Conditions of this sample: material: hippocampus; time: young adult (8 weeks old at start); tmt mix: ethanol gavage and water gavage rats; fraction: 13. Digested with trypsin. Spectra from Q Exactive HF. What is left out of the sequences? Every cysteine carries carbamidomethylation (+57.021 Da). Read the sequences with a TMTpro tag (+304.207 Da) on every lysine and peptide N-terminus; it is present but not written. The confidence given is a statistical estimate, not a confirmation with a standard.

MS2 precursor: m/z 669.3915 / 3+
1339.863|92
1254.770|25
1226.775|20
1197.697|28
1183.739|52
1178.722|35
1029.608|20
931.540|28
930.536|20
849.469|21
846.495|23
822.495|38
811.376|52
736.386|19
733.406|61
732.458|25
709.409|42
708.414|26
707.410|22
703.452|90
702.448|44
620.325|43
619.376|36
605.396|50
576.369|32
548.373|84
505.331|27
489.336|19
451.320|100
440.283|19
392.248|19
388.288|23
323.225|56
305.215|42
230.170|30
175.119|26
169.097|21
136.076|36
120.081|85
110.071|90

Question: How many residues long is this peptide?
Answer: 14 residues in total.

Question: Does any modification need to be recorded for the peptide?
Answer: None.

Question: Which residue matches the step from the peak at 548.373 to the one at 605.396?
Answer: The step is 57.023; glycine (G) has residue mass 57.021 and matches it.

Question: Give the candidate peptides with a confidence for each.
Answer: ALSMLQDGALPGPK, probability 0.99

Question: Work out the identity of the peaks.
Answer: cleaved tag 305.215 | y1 451.320 | b2 489.336 | y2 548.373 | b3 576.369 | y3 605.396 | y4 702.448 | b4 707.410 | b6-H2O 930.536

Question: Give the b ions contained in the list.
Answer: b2, b3 and b4.

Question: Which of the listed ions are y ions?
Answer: y1, y2, y3 and y4.

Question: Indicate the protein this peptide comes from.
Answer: Spectrin repeat containing nuclear envelope protein 1 (Syne1, A0ABK0LEP2), residues 5263 to 5276 (not unique: other genes encoding it, 1).

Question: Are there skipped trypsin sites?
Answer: Zero missed sites.